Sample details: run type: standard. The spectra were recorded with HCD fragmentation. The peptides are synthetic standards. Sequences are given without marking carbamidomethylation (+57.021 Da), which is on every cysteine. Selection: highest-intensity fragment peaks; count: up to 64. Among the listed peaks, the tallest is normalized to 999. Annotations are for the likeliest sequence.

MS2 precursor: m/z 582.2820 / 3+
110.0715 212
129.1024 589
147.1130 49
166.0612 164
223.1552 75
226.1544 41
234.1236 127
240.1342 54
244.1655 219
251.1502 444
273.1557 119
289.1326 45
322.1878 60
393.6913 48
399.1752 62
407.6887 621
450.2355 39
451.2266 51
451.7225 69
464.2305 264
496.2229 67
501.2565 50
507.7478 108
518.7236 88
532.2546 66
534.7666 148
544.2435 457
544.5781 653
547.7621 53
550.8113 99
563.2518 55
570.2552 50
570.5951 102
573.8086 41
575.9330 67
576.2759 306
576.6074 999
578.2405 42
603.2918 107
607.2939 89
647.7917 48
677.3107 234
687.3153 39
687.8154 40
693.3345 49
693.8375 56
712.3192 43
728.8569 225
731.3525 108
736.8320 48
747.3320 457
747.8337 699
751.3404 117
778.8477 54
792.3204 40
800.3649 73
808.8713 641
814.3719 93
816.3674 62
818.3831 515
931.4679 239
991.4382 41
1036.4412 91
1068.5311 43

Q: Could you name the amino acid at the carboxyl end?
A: K (lysine).

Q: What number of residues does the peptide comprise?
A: 15 residues.

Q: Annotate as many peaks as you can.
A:
147.11 → y1
244.17 → y2
532.25 → y4
603.29 → y5
731.35 → y6
818.38 → y7
931.47 → y8
1068.53 → y9
534.77 → y9²⁺
693.33 → y12²⁺
728.86 → y13²⁺
808.87 → y14²⁺
289.13 → b2
578.24 → b5
677.31 → b6
814.37 → b7
407.69 → b7²⁺
464.23 → b8²⁺
507.75 → b9²⁺
607.29 → b11²⁺
687.32 → b12²⁺
751.34 → b13²⁺
129.10 → y1-H2O
226.15 → y2-H2O
800.36 → y7-H2O
399.18 → b7-NH3²⁺
576.28 → p-H2O³⁺
576.61 → p-NH3³⁺
223.16 → internal-HL-CO
251.15 → internal-HL
110.07 → Imm-H
687.82 → b12²⁺ M+1
693.84 → y12²⁺ M+1

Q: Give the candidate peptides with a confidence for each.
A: KCASMVHLSQACQPK (firm)

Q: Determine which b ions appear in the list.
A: b2, b5, b6, b7, b8, b9, b11, b12 and b13.

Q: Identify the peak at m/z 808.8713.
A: m/z 808.8713 is due to y14²⁺, that is, the last 14 residues (CASMVHLSQACQPK), charge 2+.

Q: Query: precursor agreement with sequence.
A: Computed m/z 582.2812, giving +1.3 ppm error.